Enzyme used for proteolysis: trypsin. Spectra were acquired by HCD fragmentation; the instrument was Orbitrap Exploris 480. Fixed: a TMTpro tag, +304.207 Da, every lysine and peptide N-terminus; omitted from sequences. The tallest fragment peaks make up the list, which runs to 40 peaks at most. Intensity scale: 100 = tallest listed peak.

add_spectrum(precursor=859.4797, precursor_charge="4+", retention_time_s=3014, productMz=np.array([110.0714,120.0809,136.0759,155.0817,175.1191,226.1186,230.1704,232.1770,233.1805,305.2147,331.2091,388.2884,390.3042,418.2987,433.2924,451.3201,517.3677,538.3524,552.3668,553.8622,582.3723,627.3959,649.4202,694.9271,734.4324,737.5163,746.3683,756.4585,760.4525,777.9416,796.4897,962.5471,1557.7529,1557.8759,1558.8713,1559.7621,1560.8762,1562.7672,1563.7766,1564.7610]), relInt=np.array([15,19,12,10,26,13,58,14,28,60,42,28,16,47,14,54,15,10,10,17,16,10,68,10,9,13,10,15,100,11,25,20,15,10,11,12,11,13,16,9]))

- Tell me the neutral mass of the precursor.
  The m/z less the proton mass (1.00728), all multiplied by 4, is 3433.890 Da.

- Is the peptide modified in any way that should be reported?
  Yep: oxidation on M9.

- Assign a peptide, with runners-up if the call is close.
  KQIQFADDM(ox)QEFTKFPTK (99%)

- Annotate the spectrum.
  451.3201: y1
552.3668: y2
649.4202: y3
796.4897: y4
737.5163: b1
433.2924: b2++
553.8622: b4++
627.3959: b5++
777.9416: b8++
120.0809: imm. F
305.2147: cleaved tag

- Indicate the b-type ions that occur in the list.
  b1, b2, b4, b5 and b8.

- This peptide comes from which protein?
  S-adenosylhomocysteine hydrolase-like protein 1 (AHCYL1, O43865), residues 40 to 57.

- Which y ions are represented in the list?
  y1, y2, y3 and y4.